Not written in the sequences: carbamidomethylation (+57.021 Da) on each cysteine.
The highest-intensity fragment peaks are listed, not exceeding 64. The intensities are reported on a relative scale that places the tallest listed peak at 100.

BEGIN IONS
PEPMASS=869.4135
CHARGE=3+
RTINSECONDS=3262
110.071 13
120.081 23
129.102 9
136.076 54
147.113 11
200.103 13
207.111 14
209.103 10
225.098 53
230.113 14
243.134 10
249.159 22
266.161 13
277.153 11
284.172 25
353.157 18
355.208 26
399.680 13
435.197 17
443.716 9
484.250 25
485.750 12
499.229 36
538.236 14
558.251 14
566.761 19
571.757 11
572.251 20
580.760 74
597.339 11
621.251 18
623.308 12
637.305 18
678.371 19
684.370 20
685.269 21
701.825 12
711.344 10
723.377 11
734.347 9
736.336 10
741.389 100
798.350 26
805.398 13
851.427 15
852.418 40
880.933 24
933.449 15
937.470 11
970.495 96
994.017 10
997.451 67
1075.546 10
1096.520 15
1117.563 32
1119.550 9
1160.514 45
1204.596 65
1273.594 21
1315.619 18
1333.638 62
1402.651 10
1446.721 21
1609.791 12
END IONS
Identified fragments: y(1) +K (147.11), y(2) +H (284.17), y(3) +A (355.21), y(4) +E (484.25), y(5) +I (597.34), y(6) +S (684.37), y(7) +G (741.39), y(9) +TQ (970.50), y(9) 2+ (485.75), y(10) +F (1117.56), y(11) +S (1204.60), y(12) +E (1333.64), y(13) +I (1446.72), y(14) +Y (1609.79), y(14) 2+ (805.40), b(2) +SH (225.10), b(3) +Q (353.16), b(5) +GQ (538.24), b(6) +M[+15.9949] (685.27), b(7) +L (798.35), b(7) 2+ (399.68), b(8) 2+ +A (435.20), b(9) +Q (997.45), b(9) 2+ (499.23), b(10) +Y (1160.51), b(10) 2+ (580.76), b(11) +I (1273.59), b(11) 2+ (637.31), b(12) +E (1402.65), b(12) 2+ (701.83), y(1)-H2O (129.10), y(2)-H2O (266.16), y(7)-H2O (723.38), y(8)-NH3 (852.42), y(12)-H2O (1315.62), b(9)-CH4SO (933.45), b(10)-CH4SO (1096.52), b(10)-H2O 2+ (571.76), b(10)-NH3 2+ (572.25), b(13)-H2O 2+ (736.34), internal-AQ (200.10), internal-AH (209.10), internal-TQ (230.11), internal-IE (243.13), internal-YI-CO (249.16), internal-YI (277.15), imm H (110.07), imm F (120.08), imm Y (136.08)
Peptide call: SHQGQM[+15.9949]LAQYIESFTQGSIEAHK - 99%
Modifications: oxidation on M6
Intensity explained: 87%
Neutral mass: 2605.219 Da

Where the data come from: The sample comes from Homo sapiens. Fragmentation method: HCD.